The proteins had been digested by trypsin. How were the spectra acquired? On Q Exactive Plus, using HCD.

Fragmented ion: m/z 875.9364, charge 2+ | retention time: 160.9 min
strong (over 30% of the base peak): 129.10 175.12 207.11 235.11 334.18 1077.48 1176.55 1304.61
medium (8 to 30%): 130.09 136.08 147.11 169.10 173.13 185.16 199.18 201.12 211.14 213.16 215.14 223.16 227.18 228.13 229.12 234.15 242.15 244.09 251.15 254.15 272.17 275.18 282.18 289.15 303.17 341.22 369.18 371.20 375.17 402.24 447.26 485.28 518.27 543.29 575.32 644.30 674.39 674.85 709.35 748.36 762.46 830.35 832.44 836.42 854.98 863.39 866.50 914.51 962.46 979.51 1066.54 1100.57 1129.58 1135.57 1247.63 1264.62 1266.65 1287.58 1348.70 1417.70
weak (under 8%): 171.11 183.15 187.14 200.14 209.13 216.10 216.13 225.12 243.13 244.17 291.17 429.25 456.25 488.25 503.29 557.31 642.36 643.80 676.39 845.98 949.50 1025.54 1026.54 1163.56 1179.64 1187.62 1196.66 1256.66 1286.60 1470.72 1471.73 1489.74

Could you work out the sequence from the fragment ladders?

From precursor m/z 875.9364 and charge 2+, the neutral mass comes to 1749.858 Da.

y series, reading in from the C-terminus, initial value water plus a proton (19.018):
y1 147.11: +128.09 = K
y2 234.15: +87.04 = S
y3 371.20: +137.05 = H
y4 518.27: +147.07 = F
y6 748.36: +230.09 = possibly E + T, or M + V
y7 863.39: +115.03 = D
y8 962.46: +99.07 = V
y9 1077.48: +115.02 = D
y10 1176.55: +99.07 = V
y11 1304.61: +128.06 = Q
y12 1417.70: +113.09 = L/I
Taking the last y ion from MH+ leaves 333.17 = possibly F + W

b series, N-terminal residue first, counted from a proton (1.007):
b2 235.11: +234.10 = possibly A + Y, or F + S, or H + P
b3 334.18: +99.07 = V
b4 447.26: +113.08 = L/I
b5 575.32: +128.06 = Q
b6 674.39: +99.07 = V

Putting the steps together: [234.10]VLQVDVD[230.09]FHSK. This is not a full sequence. I and L are not distinguished.

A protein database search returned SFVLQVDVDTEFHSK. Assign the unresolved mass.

234.10 = SF (calculated 234.100)
230.09 = TE (calculated 230.090)
The whole peptide comes to 1749.857 Da, against 1749.858 measured.

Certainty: secure
Matched peaks:
129.10  y1-H2O
130.09  y1-NH3
147.11  y1
185.16  internal VL-CO
200.14  internal QV-CO
207.11  a2
213.16  internal VL
216.13  y2-H2O
228.13  internal QV
234.15  y2
235.11  b2
242.15  internal LQ
334.18  b3
341.22  internal VLQ
371.20  y3
429.25  b4-H2O
447.26  b4
456.25  internal LQVD
518.27  y4
557.31  b5-H2O
575.32  b5
643.80  y11-H2O²⁺
644.30  y11-H2O²⁺ isotope
674.39  b6
709.35  y12²⁺
748.36  y6
863.39  y7
962.46  y8
1077.48  y9
1176.55  y10
1286.60  y11-H2O
1287.58  y11-NH3
1304.61  y11
1417.70  y12